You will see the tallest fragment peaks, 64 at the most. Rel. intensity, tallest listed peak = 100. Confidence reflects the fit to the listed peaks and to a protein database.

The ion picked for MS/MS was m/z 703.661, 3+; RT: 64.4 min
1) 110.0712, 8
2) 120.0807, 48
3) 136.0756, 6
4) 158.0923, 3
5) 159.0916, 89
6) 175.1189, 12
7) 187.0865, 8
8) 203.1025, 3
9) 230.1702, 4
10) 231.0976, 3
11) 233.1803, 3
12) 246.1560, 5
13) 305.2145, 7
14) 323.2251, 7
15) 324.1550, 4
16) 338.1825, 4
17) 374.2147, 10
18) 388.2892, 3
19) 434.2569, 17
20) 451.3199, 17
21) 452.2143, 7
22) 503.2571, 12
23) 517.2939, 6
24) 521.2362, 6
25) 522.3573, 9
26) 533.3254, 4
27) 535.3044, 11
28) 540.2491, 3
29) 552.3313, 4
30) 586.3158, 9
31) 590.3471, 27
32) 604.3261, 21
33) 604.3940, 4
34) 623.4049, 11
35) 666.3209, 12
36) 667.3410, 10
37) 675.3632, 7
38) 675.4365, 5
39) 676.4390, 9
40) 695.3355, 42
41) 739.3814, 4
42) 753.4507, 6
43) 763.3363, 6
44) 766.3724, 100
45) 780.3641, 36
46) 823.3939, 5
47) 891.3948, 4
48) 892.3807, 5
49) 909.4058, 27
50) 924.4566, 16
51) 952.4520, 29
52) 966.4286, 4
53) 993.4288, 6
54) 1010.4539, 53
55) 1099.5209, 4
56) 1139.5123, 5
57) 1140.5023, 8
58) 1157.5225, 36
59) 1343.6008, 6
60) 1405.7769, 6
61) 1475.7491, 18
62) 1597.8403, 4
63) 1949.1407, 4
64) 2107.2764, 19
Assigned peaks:
175.1189 y1+
246.1560 y2+
374.2147 y3+
503.2571 y4+
666.3209 y5+
780.3641 y6+
909.4058 y7+
1010.4539 y8+
1157.5225 y9+
1343.6008 y10+
434.2569 b1+
535.3044 b2+
695.3355 b3+
766.3724 b4+
952.4520 b5+
1099.5209 b6+
158.0923 y1-NH3+
763.3363 y6-NH3+
891.3948 y7-H2O+
892.3807 y7-NH3+
993.4288 y8-NH3+
1139.5123 y9-H2O+
1140.5023 y9-NH3+
517.2939 b2-H2O+
667.3410 a3+
924.4566 a5+
203.1025 internal TE-CO
231.0976 internal TE
120.0807 imm F
136.0756 imm Y
159.0916 imm W
305.2145 whole tag
Matches:
* [TMTpro]-ETC[Carbamidomethyl]AWFTENYEQAR	confident, 99%
Modified residues: a TMTpro tag on the N-terminus and carbamidomethylation on C3 | Elemental formula: C86[13C]7H134N22[15N]2O30S | Monoisotopic mass: 2107.9594 Da | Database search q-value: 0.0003 | Protein: GDP-L-fucose synthase (Gfus, G3V762) | Neutral mass: 2107.961 Da | Order not shown by the fragments: none

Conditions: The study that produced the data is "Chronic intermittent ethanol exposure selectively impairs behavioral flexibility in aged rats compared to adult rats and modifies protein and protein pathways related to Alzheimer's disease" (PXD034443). Material from Rattus norvegicus was analysed. Experimental condition: material: hippocampus; time: aged (70 weeks old at start); tmt mix: ethanol gavage and water gavage rats; fraction: 18. Protease for the digest: trypsin. Analysis was carried out on Q Exactive HF.